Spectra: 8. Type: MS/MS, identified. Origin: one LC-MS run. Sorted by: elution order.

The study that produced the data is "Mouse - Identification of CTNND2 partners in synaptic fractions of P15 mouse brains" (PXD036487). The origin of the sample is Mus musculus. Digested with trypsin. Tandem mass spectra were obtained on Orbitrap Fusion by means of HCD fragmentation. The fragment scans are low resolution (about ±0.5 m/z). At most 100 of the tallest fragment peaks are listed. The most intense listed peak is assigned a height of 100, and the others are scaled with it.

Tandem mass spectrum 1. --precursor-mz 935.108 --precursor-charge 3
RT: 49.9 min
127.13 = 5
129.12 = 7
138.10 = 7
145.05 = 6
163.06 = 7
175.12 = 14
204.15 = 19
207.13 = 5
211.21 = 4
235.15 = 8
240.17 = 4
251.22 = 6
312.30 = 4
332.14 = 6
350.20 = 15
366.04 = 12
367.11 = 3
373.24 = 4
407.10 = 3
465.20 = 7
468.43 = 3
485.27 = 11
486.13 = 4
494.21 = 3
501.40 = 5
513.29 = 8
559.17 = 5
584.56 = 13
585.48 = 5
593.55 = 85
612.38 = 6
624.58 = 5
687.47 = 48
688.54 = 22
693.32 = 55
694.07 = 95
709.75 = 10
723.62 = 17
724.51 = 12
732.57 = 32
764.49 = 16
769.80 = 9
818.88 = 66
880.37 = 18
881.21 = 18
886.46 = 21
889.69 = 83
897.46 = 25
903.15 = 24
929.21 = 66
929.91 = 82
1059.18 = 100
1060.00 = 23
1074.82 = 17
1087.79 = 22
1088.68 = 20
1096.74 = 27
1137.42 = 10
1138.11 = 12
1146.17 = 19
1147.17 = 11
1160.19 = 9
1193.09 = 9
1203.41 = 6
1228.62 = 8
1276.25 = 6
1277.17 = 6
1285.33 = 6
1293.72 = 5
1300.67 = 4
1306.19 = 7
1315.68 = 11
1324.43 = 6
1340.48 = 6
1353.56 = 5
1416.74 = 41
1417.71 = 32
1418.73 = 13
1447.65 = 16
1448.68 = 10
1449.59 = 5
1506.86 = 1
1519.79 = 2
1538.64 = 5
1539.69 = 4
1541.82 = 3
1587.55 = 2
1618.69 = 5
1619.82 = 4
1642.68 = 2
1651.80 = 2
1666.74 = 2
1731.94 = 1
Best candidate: FSDYVEVADAQDYDRRADKPWTR [near certain, 99%]
Modifications: none | Backbone bonds with an ion: 12 of 22
Peak annotations: {"y1": 175.12, "a2": 207.13, "b2": 235.15, "b3-H2O": 332.14, "b3": 350.20, "a4": 485.27, "b4": 513.29, "y4": 559.17, "y14+++ or y9++": 593.55, "b5": 612.38, "y5": 687.47, "y5 M+1": 688.54, "y11-H2O++": 723.62, "y11++": 732.57, "y19+++": 764.49, "y20+++": 818.88, "y22+++": 886.46, "y14++": 889.69, "parent-H2O+++": 929.21, "b18++": 1059.18, "y18-H2O++": 1087.79, "y18++": 1096.74, "y19++": 1146.17, "y21-H2O++": 1276.25, "y21++": 1285.33, "y10": 1300.67, "b22-H2O++": 1306.19, "b12": 1340.48, "b14": 1618.69, "b14 M+1": 1619.82}

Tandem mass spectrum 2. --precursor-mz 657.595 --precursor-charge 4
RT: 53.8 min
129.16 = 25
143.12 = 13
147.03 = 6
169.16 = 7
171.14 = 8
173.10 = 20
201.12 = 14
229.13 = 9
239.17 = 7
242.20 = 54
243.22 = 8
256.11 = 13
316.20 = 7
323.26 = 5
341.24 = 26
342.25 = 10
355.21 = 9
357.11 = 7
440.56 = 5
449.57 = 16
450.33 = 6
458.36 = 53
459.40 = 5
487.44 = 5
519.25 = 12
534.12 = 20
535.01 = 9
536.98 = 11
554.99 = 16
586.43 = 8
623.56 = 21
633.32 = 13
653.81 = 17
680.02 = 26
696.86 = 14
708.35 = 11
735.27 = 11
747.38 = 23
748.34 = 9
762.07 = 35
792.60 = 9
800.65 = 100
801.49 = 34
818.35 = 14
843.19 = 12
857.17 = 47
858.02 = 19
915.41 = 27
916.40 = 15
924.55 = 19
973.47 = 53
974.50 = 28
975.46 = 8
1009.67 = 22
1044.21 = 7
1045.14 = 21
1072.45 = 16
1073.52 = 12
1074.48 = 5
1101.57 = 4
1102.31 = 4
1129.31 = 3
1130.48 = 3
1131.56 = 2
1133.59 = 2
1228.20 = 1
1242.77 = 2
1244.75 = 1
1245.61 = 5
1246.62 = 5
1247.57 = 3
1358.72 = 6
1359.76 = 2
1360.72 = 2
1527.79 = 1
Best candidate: LQIPKPLSDHLQNDLPANNGNNSK [very likely, 90%]
Modifications: none | Backbone bonds with an ion: 10 of 23
Peak annotations: {"y1-H2O": 129.16, "y1": 147.03, "b2": 242.20, "b3": 355.21, "y9++": 458.36, "y5": 519.25, "b14+++": 534.12, "y6": 633.32, "y7": 747.38, "y7 M+1": 748.34, "b14++": 800.65, "y8": 818.35, "b15++": 857.17, "y9": 915.41, "y9 M+1": 916.40, "b11": 1242.77}

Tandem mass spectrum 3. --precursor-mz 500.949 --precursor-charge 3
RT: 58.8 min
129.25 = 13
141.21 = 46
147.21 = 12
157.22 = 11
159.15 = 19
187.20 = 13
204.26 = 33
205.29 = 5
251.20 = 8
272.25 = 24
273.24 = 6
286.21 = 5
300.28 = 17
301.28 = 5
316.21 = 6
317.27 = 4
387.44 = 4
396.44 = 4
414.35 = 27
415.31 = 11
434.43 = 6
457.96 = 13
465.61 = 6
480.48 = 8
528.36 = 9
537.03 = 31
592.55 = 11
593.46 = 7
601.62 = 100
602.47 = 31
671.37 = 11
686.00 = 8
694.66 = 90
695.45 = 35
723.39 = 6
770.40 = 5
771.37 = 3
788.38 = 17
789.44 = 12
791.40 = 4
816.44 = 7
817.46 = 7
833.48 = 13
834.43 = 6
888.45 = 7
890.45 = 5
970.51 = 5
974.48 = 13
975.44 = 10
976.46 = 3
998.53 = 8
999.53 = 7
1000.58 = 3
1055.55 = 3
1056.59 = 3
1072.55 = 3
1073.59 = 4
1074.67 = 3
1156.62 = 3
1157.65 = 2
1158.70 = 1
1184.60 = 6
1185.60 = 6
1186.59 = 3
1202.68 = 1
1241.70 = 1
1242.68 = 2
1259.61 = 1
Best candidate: EGIEALVRGCRGLK [very likely, 90%]; else IWELNRFQPIGK [long shot, 5%]
Modifications: none | Backbone bonds with an ion: 6 of 13
Peak annotations (first sequence): {"y1-H2O": 129.25, "y1": 147.21, "a2 or y3++": 159.15, "b2": 187.20, "a3": 272.25, "b3": 300.28, "y10++": 537.03, "y11++": 601.62, "y8": 888.45, "y10": 1072.55, "b12": 1241.70}

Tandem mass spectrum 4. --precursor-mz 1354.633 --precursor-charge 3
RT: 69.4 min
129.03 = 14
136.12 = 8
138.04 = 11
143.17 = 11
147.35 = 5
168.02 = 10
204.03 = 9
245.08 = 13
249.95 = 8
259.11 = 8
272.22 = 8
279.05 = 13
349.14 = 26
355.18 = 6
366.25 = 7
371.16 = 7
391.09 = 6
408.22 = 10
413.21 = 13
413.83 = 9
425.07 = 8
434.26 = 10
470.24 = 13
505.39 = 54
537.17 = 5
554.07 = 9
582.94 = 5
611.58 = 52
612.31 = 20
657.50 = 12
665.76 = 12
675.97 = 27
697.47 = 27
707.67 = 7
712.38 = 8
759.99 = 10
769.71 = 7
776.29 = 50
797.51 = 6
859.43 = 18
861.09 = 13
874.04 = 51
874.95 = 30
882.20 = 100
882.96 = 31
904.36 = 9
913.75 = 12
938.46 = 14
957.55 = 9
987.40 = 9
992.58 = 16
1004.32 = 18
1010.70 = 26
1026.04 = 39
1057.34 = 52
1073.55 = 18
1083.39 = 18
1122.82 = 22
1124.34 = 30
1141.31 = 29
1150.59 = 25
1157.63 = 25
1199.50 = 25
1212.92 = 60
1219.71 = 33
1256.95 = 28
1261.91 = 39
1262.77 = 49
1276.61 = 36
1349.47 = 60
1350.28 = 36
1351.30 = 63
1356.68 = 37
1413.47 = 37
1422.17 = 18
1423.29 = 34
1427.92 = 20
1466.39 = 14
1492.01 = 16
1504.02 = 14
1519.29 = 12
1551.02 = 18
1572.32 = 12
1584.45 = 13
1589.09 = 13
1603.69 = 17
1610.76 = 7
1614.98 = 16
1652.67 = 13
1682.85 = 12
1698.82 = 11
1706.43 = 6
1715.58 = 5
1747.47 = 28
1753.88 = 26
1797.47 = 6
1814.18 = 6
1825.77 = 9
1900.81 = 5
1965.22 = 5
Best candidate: YDEEGGGEEDQDYDLSQLQQPDTVEPDAIKPVGIRR [very likely, 90%]
Modifications: none | Backbone bonds with an ion: 14 of 35
Peak annotations: {"b2": 279.05, "y6++": 349.14, "b3-NH3": 391.09, "b3": 408.22, "y7++": 413.21, "y9++": 505.39, "b4": 537.17, "y11++": 611.58, "y12++": 675.97, "y6": 697.47, "y14++": 776.29, "y23+++": 859.43, "y16++": 882.20, "y24+++": 913.75, "y9-NH3": 992.58, "b20++": 1150.59, "b22++": 1256.95, "y34+++": 1261.91, "b24++": 1356.68, "y14": 1551.02, "b14-H2O": 1584.45, "y30++": 1706.43, "b15": 1715.58}

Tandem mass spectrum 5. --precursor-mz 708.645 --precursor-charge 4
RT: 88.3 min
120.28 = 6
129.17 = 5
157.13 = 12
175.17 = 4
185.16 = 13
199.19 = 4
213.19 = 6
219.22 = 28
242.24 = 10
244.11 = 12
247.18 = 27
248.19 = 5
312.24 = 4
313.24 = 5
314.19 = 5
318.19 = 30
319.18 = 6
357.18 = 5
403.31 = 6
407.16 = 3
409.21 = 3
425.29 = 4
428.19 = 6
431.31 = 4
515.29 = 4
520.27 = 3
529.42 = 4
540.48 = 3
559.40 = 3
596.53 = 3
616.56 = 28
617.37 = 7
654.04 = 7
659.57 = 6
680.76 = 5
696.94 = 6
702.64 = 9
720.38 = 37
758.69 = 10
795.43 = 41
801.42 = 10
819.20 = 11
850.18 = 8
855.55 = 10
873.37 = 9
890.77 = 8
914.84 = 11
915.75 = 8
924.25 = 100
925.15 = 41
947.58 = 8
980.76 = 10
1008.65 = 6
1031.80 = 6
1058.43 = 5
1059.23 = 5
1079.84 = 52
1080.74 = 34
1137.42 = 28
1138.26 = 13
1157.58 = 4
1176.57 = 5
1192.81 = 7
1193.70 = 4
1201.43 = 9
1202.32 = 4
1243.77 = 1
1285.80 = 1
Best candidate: VFAIQDPTLPLTSYKQELEELKIR [near certain, 99%]
Modifications: none | Backbone bonds with an ion: 13 of 23
Peak annotations: {"immonium F": 120.28, "y1-H2O": 157.13, "y1": 175.17, "a2": 219.22, "b2": 247.18, "b3": 318.19, "a4": 403.31, "b4": 431.31, "y8++": 515.29, "y4": 529.42, "b5": 559.40, "y15+++": 616.56, "y18+++": 720.38, "y19+++": 758.69, "y20+++": 801.42, "y13++": 819.20, "b8-NH3": 855.55, "y15++": 924.25, "y16++": 980.76, "y18++": 1079.84, "y19++": 1137.42, "y9": 1157.58, "y20++": 1201.43, "y10": 1285.80}

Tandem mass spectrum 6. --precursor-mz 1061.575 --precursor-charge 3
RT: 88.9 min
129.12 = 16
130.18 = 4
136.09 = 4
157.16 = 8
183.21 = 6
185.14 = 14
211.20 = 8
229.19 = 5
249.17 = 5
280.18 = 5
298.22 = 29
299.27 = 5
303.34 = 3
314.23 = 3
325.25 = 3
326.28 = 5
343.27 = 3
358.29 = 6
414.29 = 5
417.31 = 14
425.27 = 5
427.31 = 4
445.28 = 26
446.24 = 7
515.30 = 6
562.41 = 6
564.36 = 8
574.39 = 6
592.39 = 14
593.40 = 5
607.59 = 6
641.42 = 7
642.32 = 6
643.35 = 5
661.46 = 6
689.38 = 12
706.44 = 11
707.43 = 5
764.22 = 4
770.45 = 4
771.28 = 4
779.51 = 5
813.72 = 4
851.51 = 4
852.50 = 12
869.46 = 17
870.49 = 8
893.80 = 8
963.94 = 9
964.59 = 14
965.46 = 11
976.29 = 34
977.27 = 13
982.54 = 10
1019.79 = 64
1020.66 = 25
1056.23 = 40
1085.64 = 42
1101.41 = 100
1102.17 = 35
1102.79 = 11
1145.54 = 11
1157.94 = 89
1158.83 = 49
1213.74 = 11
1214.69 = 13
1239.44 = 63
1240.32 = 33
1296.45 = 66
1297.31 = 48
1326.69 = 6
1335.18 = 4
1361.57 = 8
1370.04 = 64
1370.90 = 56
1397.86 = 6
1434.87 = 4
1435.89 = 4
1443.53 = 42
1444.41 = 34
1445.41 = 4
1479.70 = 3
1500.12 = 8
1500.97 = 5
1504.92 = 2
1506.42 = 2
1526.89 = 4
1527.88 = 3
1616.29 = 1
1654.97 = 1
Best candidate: SPIFFNYLYSPVEVEALKPNVNVSSLKK [near certain, 99%]
Modifications: none | Backbone bonds with an ion: 16 of 27
Peak annotations: {"y1-H2O": 129.12, "immonium Y": 136.09, "a2": 157.16, "b2": 185.14, "b3-H2O": 280.18, "b3": 298.22, "a4": 417.31, "b4-H2O": 427.31, "b4": 445.28, "b4 M+1": 446.24, "y5": 562.41, "a5": 564.36, "b5-H2O": 574.39, "b5": 592.39, "b5 M+1": 593.40, "y11++": 607.59, "y6": 661.46, "b6-NH3": 689.38, "b6": 706.44, "b6 M+1": 707.43, "y14++": 764.22, "y15++": 813.72, "b7-H2O": 851.51, "b7-NH3": 852.50, "b7": 869.46, "b7 M+1": 870.49, "b8-H2O": 964.59, "b8-H2O M+1": 965.46, "y18++": 976.29, "b8": 982.54, "y19++": 1019.79, "y10": 1085.64, "y20++": 1101.41, "b9": 1145.54, "y21++": 1157.94, "y11": 1213.74, "b10-H2O": 1214.69, "y22++": 1239.44, "y23++": 1296.45, "y24++": 1370.04, "y13": 1397.86, "y25++": 1443.53, "y26++": 1500.12, "y14": 1526.89, "y14 M+1": 1527.88}

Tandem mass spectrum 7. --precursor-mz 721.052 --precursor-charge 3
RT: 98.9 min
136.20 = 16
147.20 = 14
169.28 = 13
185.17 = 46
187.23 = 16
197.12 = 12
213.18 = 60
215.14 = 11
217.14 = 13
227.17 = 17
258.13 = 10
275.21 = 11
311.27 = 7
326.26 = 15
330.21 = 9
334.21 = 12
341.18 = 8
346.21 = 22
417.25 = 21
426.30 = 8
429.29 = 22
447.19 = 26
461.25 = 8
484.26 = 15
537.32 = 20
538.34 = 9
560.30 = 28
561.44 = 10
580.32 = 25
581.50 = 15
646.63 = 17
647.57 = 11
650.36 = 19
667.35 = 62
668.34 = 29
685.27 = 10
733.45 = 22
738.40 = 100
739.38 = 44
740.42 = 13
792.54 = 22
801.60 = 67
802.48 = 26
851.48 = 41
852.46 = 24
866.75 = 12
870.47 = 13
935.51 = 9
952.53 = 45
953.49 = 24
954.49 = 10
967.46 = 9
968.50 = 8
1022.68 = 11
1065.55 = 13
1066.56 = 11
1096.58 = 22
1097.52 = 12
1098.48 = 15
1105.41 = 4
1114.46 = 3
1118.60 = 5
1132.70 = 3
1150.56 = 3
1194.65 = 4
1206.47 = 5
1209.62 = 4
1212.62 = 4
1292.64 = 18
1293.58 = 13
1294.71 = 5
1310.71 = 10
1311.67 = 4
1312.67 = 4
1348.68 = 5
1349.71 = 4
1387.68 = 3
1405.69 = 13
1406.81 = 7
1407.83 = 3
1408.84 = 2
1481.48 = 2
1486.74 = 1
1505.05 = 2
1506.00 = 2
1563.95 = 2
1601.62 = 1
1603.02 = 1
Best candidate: VLICMPVGGPELTLASYAAQK [near certain, 99%]
Modifications: none | Backbone bonds with an ion: 18 of 20
Peak annotations: {"immonium Y": 136.20, "y1": 147.20, "a2": 185.17, "b2": 213.18, "b4++": 215.14, "y2-NH3": 258.13, "y2": 275.21, "b3": 326.26, "y6++": 334.21, "y3": 346.21, "y4": 417.25, "y8++": 426.30, "b4": 429.29, "b10++": 484.26, "b5": 560.30, "b5 M+1": 561.44, "y5": 580.32, "y12++": 646.63, "y6-NH3": 650.36, "y6": 667.35, "y6 M+1": 668.34, "y7": 738.40, "y7 M+1": 739.38, "y16-H2O++": 792.54, "y16++": 801.60, "y8": 851.48, "b9": 870.47, "y9": 952.53, "y9 M+1": 953.49, "b10": 967.46, "y20-H2O++": 1022.68, "y10": 1065.55, "y10 M+1": 1066.56, "b11": 1096.58, "b11 M+1": 1097.52, "y11": 1194.65, "b12": 1209.62, "b13-H2O": 1292.64, "b13-H2O M+1": 1293.58, "b13": 1310.71, "b13 M+1": 1311.67, "y13": 1348.68, "y13 M+1": 1349.71, "y14-H2O": 1387.68, "y14": 1405.69, "y14 M+1": 1406.81}

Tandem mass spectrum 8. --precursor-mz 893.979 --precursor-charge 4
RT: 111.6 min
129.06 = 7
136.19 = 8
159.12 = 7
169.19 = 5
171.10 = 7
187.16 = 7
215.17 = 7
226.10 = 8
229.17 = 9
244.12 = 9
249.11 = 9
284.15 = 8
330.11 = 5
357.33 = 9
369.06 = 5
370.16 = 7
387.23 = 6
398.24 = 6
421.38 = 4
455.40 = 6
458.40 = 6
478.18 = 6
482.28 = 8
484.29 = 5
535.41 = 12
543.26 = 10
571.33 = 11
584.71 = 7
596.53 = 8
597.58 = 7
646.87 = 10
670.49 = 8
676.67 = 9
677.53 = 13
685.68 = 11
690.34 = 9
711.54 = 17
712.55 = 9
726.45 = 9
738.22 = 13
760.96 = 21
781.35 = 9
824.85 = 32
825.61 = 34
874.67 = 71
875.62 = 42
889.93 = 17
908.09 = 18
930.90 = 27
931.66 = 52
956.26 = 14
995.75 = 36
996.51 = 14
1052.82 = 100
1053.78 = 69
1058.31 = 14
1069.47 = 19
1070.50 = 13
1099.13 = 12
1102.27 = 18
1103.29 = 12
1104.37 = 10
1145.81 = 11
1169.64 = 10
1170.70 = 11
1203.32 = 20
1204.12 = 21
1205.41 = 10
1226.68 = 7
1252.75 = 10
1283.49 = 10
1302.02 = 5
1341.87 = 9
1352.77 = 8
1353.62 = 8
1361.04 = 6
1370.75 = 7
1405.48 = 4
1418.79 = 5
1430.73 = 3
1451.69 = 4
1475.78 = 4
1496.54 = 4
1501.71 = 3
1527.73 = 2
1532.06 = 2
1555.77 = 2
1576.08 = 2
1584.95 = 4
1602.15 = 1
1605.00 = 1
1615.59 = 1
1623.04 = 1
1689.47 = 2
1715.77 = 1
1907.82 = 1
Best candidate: TFSLHGVVLDVDSVNELVQVETYLRSEGVLVR [near certain, 99%]
Modifications: none | Backbone bonds with an ion: 17 of 31
Peak annotations: {"immonium Y": 136.19, "b2": 249.11, "y3-NH3": 370.16, "y3": 387.23, "y8++": 458.40, "b10++": 535.41, "y5": 543.26, "y10++": 596.53, "y11++": 646.87, "y12++": 711.54, "y13++": 760.96, "y14++": 824.85, "y15++": 874.67, "y16++": 930.90, "y17++": 995.75, "y18++": 1052.82, "b10": 1069.47, "b10 M+1": 1070.50, "y19++": 1102.27, "y20++": 1145.81, "y21++": 1203.32, "y22++": 1252.75, "b12": 1283.49, "b13-H2O": 1352.77, "b13-H2O M+1": 1353.62, "b13": 1370.75, "a15": 1555.77, "b29-H2O++": 1584.95}